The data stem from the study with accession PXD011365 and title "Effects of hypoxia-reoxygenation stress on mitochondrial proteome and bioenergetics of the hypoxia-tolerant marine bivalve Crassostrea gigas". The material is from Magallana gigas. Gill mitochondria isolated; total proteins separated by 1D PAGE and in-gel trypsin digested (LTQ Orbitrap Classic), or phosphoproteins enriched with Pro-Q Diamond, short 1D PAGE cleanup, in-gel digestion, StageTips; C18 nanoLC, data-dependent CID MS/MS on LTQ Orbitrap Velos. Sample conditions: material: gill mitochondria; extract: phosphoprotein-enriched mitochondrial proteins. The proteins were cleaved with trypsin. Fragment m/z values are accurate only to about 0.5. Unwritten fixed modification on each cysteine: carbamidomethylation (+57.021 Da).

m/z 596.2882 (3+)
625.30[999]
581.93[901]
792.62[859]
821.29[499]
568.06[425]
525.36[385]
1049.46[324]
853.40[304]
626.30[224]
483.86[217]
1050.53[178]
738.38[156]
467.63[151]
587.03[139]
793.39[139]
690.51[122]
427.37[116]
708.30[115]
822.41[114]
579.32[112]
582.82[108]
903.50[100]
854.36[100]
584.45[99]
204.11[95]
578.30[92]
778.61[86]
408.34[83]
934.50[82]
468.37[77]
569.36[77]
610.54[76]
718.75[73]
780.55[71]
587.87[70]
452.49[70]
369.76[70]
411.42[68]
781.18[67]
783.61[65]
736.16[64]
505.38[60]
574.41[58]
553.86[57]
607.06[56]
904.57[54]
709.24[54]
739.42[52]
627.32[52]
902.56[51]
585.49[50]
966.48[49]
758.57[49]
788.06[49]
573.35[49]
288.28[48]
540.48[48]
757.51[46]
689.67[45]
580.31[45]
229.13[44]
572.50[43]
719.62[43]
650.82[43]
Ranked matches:
1. KGDEFMILDIGCGFGK, 0.99
PTMs: only the fixed ones
Calculated monoisotopic mass: 1785.8430 Da
Error: -0.1 ppm
Matched intensity: 73%
Cleavages seen: 9 of 15
Precursor neutral mass: 1785.843 Da
Order not shown by the fragments: K1-M6, G15-K16
Peak assignments: 204.11: y2, 369.76: y7 2+, 408.34: y4, 427.37: y8 2+, 467.63: b8 2+, 483.86: y9 2+, 525.36: b9 2+, 540.48: y10 2+, 568.06: y5, 581.93: b10 2+, 610.54: b11 2+, 625.30: y6, 626.30: y6 M+1, 690.51: b12 2+, 708.30: b6, 709.24: b6 M+1, 718.75: b13 2+, 738.38: y7, 739.42: y7 M+1, 792.62: b14 2+, 821.29: b7 or b15 2+, 853.40: y8, 854.36: y8 M+1, 934.50: b8, 966.48: y9, 1049.46: b9, 1050.53: b9 M+1